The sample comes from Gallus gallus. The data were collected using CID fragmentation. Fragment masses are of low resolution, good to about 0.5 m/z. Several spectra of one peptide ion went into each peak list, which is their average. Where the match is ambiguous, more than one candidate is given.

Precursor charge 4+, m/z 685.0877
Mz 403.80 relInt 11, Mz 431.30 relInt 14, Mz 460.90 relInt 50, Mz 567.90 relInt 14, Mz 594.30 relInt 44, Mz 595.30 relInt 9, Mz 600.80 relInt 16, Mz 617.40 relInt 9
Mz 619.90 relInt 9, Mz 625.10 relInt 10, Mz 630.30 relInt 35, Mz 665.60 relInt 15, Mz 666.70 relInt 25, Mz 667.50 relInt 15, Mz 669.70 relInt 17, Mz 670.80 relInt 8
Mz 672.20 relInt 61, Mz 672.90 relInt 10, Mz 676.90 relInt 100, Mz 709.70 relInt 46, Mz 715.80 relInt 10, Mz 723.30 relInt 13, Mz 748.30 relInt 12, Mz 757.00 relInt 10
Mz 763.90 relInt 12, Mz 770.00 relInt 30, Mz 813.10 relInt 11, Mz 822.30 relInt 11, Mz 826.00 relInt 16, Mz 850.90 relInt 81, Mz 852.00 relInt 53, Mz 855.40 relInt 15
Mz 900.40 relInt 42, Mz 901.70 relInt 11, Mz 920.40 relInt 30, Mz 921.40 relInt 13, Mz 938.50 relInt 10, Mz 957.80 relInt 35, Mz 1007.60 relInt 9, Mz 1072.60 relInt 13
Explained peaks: y(3) +FQH at 431.30; y(4) +Y at 594.30; y(5) +E at 723.30; y(7) +NT at 938.50; b(14)++ at 757.00; b(16)++ +MG at 850.90; b(16)+++ at 567.90; b(17)++ +V at 900.40; b(17)+++ at 600.80; b(18)++ +N at 957.80; b(20)++ +TE at 1072.60; b(21)+++ +Y at 770.00; y(7)-H2O at 920.40; y(4) isotope at 595.30; y(7)-H2O isotope at 921.40
Proposed sequence: SDLKPSLYVHTVATMGVNTEYFQH
Confidence: 90%
Formula: C123H185N31O38S | Theoretical neutral mass: 2736.3218 Da | Bond coverage: 7 of 23 | Species: Gallus gallus | Order taken from the database: S1-T14, M15-G16, F22-H24